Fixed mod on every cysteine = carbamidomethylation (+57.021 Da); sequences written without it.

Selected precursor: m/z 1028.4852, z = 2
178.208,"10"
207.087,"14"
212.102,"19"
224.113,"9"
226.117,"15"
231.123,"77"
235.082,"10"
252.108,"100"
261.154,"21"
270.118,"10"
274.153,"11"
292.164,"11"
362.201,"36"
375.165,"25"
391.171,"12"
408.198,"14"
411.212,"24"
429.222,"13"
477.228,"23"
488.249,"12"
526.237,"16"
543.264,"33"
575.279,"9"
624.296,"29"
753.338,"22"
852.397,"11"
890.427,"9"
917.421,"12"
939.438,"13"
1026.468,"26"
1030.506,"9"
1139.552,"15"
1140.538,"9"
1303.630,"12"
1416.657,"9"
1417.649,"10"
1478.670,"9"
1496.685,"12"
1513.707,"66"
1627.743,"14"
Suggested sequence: YKHNPNYLSSVEFDTNK (near certain, 99%)
Modified residues: none
Theoretical neutral mass: 2054.9698 Da
Precursor error: -6.8 ppm
Neutral mass: 2054.956 Da
Residues whose order the peaks leave open: Y1-K2, N6-Y7, N16-K17
Annotation:
- 212.102: int NP
- 224.113: int HN-CO
- 252.108: int HN
- 261.154: y2
- 274.153: b2-H2O
- 292.164: b2
- 362.201: y3
- 375.165: int PNY
- 411.212: b3-H2O
- 429.222: b3
- 477.228: y4
- 488.249: int PNYL
- 526.237: b4-NH3
- 543.264: b4
- 575.279: int PNYLS
- 624.296: y5
- 753.338: y6
- 852.397: y7
- 917.421: b7
- 939.438: y8
- 1026.468: y9
- 1030.506: b8
- 1139.552: y10
- 1303.630: b11
- 1416.657: y12
- 1417.649: y12 13C
- 1496.685: y13-NH3
- 1513.707: y13
- 1627.743: y14

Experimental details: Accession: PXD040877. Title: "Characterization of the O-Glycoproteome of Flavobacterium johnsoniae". Sample: Flavobacterium johnsoniae UW101. Sample details: strain: UW101; material: soluble fraction; extract: SDS-PAGE gel bands, trypsin digest. The digestion used trypsin. The data come from Orbitrap Fusion Lumos.